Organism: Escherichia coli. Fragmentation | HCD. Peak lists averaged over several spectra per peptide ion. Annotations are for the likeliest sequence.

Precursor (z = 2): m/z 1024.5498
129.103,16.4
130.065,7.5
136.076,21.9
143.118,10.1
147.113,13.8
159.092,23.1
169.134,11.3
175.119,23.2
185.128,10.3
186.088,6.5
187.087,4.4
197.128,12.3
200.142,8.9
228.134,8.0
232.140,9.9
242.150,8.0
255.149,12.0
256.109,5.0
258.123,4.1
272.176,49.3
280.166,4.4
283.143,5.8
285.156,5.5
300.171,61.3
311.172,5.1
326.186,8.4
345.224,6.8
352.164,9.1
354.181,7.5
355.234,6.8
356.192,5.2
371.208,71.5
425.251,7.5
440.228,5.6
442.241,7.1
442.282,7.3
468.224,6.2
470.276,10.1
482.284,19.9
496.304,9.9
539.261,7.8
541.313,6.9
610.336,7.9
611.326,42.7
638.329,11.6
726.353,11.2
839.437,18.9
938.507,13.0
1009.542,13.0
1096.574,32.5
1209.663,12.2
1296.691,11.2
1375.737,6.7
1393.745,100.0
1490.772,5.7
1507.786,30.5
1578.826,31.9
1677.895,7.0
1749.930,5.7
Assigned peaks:
175.119 y1 +R
232.140 y2 +G
345.224 y3 +L
482.284 y4 +H
611.326 y5 +E
726.353 y6 +D
938.507 y8 +VL
1009.542 y9 +A
1096.574 y10 +S
1296.691 y12 +SL
1393.745 y13 +P
1507.786 y14 +N
1578.826 y15 +A
1677.895 y16 +V
300.171 b2 +WL
371.208 b3 +A
470.276 b4 +V
541.313 b5 +A
839.437 b8 +NPS
1209.663 b12
1375.737 y13-18
1490.772 y14-17
638.329 b6-17
272.176 a2
442.282 a4
185.128 internal-LA
186.088 internal-AN
242.150 internal-AVA
283.143 internal-ANP
285.156 internal-VAN
355.234 internal-LAVA
356.192 internal-AVAN
159.092 immonium W
Candidate: WLAVANPSLSAVLDEHLGR, high
PTMs: none | Molecular formula: C92H146N26O27 | Calculated mass: 2047.0851 Da | Backbone bonds with an ion: 17 of 18 | Protein: Glycogen phosphorylase (glgP, P0AC86) | Residues: 473-491 | Protein's organism: Escherichia coli